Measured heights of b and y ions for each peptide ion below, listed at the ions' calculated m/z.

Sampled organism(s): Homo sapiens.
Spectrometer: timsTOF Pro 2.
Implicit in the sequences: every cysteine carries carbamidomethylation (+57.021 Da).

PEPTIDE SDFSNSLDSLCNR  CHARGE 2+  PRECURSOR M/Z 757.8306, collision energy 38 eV
437.1667	52	b4
449.1925	44	y3
562.2766	32	y4
638.2416	34	b6
649.3086	100	y5
764.3356	57	y6
866.3527	23	b8
877.4196	55	y7
953.3847	44	b9
964.4517	20	y8
1078.4946	45	y9
1165.5266	58	y10
1312.5950	25	y11

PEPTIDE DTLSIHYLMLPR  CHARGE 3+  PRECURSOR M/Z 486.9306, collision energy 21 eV
217.0819	17	b2
385.2558	24	y3
417.1980	8	b4
465.2549	19	y7++
516.2963	16	y4
521.7969	14	y8++
565.3130	44	y9++
621.8550	100	y10++
629.3803	21	y5
672.3788	19	y11++
792.4437	14	y6
830.4043	10	b7
929.5026	11	y7
943.4883	10	b8
1042.5867	8	y8

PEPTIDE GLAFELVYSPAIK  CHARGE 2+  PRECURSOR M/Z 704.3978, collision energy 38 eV
428.2867	86	y4
515.3188	56	y5
518.2609	40	b5
678.3821	100	y6
777.4505	51	y7
890.5346	10	y8
1019.5771	81	y9

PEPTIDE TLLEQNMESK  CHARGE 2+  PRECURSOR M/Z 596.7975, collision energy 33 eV
328.2231	61	b3
363.1874	50	y3
494.2279	58	y4
608.2708	58	y5
736.3294	76	y6
865.3720	100	y7
978.4561	75	y8

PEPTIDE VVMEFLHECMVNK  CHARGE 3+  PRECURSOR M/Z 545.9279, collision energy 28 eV
261.1557	31	y2
360.2242	31	y3
459.2020	80	y7++
491.2646	7	y4
515.7441	44	y8++
589.2783	51	y9++
651.2953	34	y5
653.7996	45	y10++
719.3198	100	y11++
768.8540	29	y12++
780.3379	31	y6
917.3968	23	y7
1306.5918	13	y10